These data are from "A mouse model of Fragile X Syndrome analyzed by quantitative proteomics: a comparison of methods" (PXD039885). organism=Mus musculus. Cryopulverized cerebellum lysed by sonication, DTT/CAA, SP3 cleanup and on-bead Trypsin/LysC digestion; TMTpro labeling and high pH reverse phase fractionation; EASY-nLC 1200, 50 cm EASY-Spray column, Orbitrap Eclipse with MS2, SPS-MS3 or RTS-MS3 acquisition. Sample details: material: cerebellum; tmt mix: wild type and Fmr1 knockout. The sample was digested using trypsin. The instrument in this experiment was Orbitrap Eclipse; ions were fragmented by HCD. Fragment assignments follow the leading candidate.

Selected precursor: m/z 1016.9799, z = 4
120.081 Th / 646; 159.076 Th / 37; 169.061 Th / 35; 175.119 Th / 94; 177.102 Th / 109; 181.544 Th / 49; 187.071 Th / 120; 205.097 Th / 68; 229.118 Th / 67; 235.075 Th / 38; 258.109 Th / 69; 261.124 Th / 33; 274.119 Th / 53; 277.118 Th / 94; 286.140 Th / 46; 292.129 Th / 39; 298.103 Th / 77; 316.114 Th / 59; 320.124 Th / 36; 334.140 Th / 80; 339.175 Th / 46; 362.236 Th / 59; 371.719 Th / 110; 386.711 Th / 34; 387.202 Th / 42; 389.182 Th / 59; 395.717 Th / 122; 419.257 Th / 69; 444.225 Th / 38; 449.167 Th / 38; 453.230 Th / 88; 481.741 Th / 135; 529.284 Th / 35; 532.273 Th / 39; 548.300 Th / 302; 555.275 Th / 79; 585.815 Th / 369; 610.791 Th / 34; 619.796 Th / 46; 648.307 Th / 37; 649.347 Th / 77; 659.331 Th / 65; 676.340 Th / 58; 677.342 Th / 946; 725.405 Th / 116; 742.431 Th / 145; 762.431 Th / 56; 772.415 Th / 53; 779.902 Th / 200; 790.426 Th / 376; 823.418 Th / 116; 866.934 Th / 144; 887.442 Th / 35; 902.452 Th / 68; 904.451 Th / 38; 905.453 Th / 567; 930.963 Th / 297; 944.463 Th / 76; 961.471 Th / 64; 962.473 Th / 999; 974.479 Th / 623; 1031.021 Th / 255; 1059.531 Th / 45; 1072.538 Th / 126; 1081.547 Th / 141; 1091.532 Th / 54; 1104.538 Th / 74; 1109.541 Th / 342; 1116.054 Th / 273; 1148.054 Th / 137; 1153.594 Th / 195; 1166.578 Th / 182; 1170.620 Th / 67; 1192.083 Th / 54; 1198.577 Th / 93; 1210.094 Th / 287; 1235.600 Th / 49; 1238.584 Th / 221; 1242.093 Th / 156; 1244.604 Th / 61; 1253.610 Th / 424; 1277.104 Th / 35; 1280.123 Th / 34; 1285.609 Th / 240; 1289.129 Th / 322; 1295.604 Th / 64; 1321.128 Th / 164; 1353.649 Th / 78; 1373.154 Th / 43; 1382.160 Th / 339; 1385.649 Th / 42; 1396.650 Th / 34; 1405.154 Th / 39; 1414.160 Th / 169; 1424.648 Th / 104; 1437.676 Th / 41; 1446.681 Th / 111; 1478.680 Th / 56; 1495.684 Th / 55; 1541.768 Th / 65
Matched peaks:
y1 +R: 175.12
y6: 742.43
y6++: 371.72
y10: 1170.62
y10++: 585.82
y13++ +PYQ: 779.90
y14++ +S: 823.42
y15++ +S: 866.93
y16++ +A: 902.45
y17++ +G: 930.96
y18++ +S: 974.48
y19++ +I: 1031.02
y20++ +M(+15.99): 1104.54
y21++ +S: 1148.05
y22++ +T: 1198.58
y23++ +S: 1242.09
y24++ +S: 1285.61
y25++ +A: 1321.13
y26++ +E: 1385.65
y27++ +G: 1414.16
y28++ +E: 1478.68
b1 +(+304.21)-G: 362.24
b2 +G: 419.26
b3 +E: 548.30
b4 +E: 677.34
b5 +L: 790.43
b6 +D: 905.45
b7 +G: 962.47
b8 +F: 1109.54
b9 +E: 1238.58
b10 +G: 1295.60
b11 +E: 1424.65
b12 +A: 1495.68
y4-NH3: 529.28
y6-NH3: 725.41
y10-NH3: 1153.59
y13-NH3: 1541.77
y20-CH4SO++: 1072.54
y21-CH4SO++: 1116.05
y22-CH4SO++: 1166.58
y23-CH4SO++: 1210.09
y24-CH4SO++: 1253.61
y24-NH3++: 1277.10
y25-CH4SO++: 1289.13
y26-CH4SO++: 1353.65
y27-CH4SO++: 1382.16
y27-H2O++: 1405.15
y28-CH4SO++: 1446.68
b4-H2O: 659.33
b5-H2O: 772.42
b6-H2O: 887.44
b7-H2O: 944.46
b8-H2O: 1091.53
a4: 649.35
a5: 762.43
a8: 1081.55
a11: 1396.65
internal AS: 159.08
internal GE-H2O: 169.06
internal GF-CO: 177.10
internal GE: 187.07
internal GF: 205.10
internal LD: 229.12
internal SM(+15.99): 235.08
internal GEA: 258.11
internal M(+15.99)I: 261.12
internal FE: 277.12
internal LDG: 286.14
internal YQ: 292.13
internal GEE-H2O: 298.10
internal GEE: 316.11
internal DGF: 320.12
internal GFE: 334.14
internal PYQ: 389.18
internal DGFE: 449.17
Imm-F: 120.08
Likeliest peptide: (+304.21)-GGEELDGFEGEASSTSM(+15.99)ISGASSPYQPTTEPVSQRR
Chance of being right: 0.99
Elemental formula: C163[13C]7H267N45[15N]2O66S
Theoretical neutral mass: 4063.8878 Da
Error: +0.7 ppm
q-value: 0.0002
From protein: CKLF-like MARVEL transmembrane domain-containing protein 4 (Cmtm4, Q8CJ61)
Stretches of unproven order: P24-Q26, P27-E30, P31-R35